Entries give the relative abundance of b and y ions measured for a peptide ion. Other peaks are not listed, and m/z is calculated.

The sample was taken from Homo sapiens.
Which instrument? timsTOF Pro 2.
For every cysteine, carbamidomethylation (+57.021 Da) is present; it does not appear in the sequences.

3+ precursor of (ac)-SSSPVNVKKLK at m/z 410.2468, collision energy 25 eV
260.1969	9	y2
388.2918	41	y3
414.7869	23	y7(2+)
463.3133	100	y8(2+)
506.8293	32	y9(2+)
516.3868	9	y4
550.3453	54	y10(2+)
615.4552	36	y5
729.4981	10	y6
828.5665	62	y7

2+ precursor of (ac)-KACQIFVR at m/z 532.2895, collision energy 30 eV
274.1874	46	y2
421.2558	54	y3
534.3398	67	y4
662.3984	100	y5
822.4291	100	y6
893.4662	36	y7

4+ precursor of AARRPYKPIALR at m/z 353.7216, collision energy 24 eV
288.2030	27	y2
299.1826	59	b3
349.2396	48	y6(2+)
358.2036	30	b6(2+)
359.2401	100	y3
422.2510	90	b7(2+)
455.2837	81	b4
470.7774	55	b8(2+)
472.3242	54	y4
479.2976	31	y8(2+)
527.3195	24	b9(2+)
569.3770	17	y5
715.3998	99	b6

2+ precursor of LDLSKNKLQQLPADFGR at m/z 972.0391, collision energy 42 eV
379.2088	73	y3
565.2729	43	y5
662.3256	49	y6
671.3723	94	b6
799.4672	100	b7
903.4683	17	y8
912.5513	16	b8
1031.5269	17	y9
1040.6099	92	b9
1144.6110	16	y10
1281.7526	16	b11
1564.8694	38	b14